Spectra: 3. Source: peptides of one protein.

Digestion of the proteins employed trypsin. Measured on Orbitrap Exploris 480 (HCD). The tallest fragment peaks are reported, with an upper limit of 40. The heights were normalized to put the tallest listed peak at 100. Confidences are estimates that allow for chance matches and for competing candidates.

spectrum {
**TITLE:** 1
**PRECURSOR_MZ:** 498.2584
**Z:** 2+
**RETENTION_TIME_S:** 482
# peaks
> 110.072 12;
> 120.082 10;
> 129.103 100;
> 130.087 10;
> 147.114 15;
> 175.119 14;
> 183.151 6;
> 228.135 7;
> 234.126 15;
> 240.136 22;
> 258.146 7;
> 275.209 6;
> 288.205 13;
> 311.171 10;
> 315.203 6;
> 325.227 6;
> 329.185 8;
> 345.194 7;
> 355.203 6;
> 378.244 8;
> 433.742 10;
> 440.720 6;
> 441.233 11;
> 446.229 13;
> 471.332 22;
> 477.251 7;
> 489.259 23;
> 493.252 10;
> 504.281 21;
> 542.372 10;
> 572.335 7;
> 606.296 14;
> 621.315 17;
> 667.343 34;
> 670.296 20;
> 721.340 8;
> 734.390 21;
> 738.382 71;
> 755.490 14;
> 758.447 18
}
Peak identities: imm(F) = 120.082; y1-H2O = 129.103; y1-NH3 = 130.087; y1 = 147.114; a2 = 234.126; y2-NH3 = 258.146; y7 2+ = 441.233; y4 = 477.251; y5 = 606.296; b6 = 721.340; y6 = 734.390
Assignment: NFKEAMQK
Reliability: 0.99

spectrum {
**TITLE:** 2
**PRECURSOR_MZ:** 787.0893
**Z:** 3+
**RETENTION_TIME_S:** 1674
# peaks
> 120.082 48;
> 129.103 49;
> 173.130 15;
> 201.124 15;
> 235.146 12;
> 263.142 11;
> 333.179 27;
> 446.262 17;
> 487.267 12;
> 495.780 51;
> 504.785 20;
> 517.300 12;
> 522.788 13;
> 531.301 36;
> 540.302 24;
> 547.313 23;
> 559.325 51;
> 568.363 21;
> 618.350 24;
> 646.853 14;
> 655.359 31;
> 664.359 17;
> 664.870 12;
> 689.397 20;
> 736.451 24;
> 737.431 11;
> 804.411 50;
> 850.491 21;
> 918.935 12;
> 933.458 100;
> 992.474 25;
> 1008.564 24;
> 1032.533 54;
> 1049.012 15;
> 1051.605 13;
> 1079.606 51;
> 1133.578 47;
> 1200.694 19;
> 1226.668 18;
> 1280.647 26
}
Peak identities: imm(F) = 120.082; y1-H2O = 129.103; internal TV-CO = 173.130; internal TV = 201.124; y3 = 333.179; y4 = 446.262; b10-H2O 2+ = 495.780; b10 2+ = 504.785; b11-H2O 2+ = 531.301; b11 2+ = 540.302; y5 = 547.313; b5 = 568.363; y6 = 618.350; b13-H2O 2+ = 655.359; b13 2+ = 664.359; y7 = 689.397; b7 = 736.451; y8 = 804.411; b8 = 850.491; y9 = 933.458; b10 = 1008.564; y10 = 1032.533; a11 = 1051.605; b11 = 1079.606; y11 = 1133.578; b12 = 1226.668; y12 = 1280.647
Assignment: LGLRQPANGTAFTVEDAATIADK
Reliability: 0.99

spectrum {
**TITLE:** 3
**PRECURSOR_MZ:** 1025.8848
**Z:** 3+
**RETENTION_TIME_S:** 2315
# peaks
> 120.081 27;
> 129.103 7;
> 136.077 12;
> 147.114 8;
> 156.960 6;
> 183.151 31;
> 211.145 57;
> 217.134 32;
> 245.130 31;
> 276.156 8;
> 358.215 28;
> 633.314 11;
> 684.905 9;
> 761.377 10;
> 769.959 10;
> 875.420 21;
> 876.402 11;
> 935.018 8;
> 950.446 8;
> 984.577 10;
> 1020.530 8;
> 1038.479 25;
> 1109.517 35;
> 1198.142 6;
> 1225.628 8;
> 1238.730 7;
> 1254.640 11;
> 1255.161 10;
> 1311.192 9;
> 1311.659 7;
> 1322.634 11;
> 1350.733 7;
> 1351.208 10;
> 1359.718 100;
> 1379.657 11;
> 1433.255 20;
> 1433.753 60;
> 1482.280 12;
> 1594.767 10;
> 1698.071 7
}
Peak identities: imm(F) = 120.081; y1-H2O = 129.103; imm(Y) = 136.077; y1 = 147.114; a2 = 183.151; b2 = 211.145; internal PF-CO = 217.134; internal PF = 245.130; y2 = 276.156; b3 = 358.215; y5 = 633.314; b12 2+ = 684.905; y6 = 761.377; b14 2+ = 769.959; y7 = 875.420; y8 = 1038.479; y9 = 1109.517; y24 2+ = 1254.640; y25 2+ = 1311.192; y12 = 1322.634; y26-NH3 2+ = 1351.208; y26 2+ = 1359.718; y13 = 1379.657; y27 2+ = 1433.255; y27 2+ iso1 = 1433.753
Assignment: IPFPIIVRPAYTLGGTGGGVAYNQEDLEK
Reliability: 0.99

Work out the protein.
Carbamoyl phosphate synthase large chain (carB, A0A4P6HKI8, Solidesulfovibrio carbinolicus).

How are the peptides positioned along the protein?
IPFPIIVRPAYTLGGTGGGVAYNQEDLEK (162-190), NFKEAMQK (389-396), LGLRQPANGTAFTVEDAATIADK (689-711).

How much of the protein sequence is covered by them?
They cover 60 of 1078 residues (6%).